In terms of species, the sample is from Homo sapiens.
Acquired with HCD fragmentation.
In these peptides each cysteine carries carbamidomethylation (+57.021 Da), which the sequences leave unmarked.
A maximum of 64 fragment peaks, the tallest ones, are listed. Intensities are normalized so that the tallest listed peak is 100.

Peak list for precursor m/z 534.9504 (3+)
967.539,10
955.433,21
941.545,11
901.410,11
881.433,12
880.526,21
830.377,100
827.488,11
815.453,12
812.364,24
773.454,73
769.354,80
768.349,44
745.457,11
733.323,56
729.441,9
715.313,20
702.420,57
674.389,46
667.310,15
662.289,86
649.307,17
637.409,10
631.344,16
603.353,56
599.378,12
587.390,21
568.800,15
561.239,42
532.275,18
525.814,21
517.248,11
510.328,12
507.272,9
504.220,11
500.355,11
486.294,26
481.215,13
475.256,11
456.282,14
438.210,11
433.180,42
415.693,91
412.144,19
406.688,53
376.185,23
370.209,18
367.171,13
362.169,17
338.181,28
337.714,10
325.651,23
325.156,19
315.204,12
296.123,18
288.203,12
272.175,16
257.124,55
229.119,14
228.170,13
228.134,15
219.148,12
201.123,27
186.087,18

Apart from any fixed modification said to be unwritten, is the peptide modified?
No.

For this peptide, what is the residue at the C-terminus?
That is tyrosine (Y).

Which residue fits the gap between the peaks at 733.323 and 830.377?
The match is proline (P): gap 97.054, residue mass 97.053.

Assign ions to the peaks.
296.123 [y2 +NY] | 433.180 [y3 +H] | 504.220 [y4 +A] | 561.239 [y5 +G] | 662.289 [y6 +T] | 733.323 [y7 +A] | 830.377 [y8 +P] | 415.693 [y8(2+)] | 901.410 [y9 +A] | 228.170 [b2 +VK] | 456.282 [b4 +LD] | 603.353 [b5 +F] | 702.420 [b6 +V] | 773.454 [b7 +A] | 941.545 [b9 +PA] | 715.313 [y7-H2O] | 812.364 [y8-H2O] | 406.688 [y8-H2O(2+)] | 745.457 [a7] | 201.123 [int(LD-CO)] | 229.119 [int(LD)] | 362.169 [int(DFV)] | 367.171 [int(TGAH)] | 376.185 [int(LDF)] | 475.256 [int(LDFV)]

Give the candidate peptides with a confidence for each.
VKLDFVAPATGAHNY, 0.99

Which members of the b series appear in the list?
b2, b4, b5, b6, b7 and b9.

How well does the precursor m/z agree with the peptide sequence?
The computed m/z is 534.9473; the error is therefore +5.7 ppm.

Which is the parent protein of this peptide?
U5 small nuclear ribonucleoprotein 200 kDa helicase (SNRNP200, O75643), residues 2090 to 2104.